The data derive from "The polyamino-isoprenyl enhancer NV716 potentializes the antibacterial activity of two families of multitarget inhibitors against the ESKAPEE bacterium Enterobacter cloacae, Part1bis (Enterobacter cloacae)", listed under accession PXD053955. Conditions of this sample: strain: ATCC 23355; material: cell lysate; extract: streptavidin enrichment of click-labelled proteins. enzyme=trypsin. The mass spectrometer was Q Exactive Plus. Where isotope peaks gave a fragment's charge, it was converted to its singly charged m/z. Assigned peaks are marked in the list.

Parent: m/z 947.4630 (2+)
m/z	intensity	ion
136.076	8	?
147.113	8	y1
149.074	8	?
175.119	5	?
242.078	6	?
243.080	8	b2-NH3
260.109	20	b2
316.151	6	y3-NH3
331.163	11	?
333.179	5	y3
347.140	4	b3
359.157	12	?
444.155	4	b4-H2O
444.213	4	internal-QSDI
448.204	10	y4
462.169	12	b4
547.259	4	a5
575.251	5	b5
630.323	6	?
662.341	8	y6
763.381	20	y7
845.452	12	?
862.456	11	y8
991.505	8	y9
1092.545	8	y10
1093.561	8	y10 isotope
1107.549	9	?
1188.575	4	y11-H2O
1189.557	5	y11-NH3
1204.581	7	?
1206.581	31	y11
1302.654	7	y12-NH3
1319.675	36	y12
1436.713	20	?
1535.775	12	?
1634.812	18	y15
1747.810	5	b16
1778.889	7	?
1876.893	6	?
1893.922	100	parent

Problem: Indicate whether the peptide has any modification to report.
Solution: Modifications to report: none.

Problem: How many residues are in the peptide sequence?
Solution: It contains 17 residues.

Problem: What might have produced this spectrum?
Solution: MQSDILNTEVTTIDGEK, confident, 99%

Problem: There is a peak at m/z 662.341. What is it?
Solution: m/z 662.341 = y6; the last 6 residues (TIDGEK), charge 1+.

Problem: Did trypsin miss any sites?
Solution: None.

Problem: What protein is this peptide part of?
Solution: Thioredoxin/glutathione peroxidase BtuE (btuE, A0A7H8UIP6), residues 1 to 17.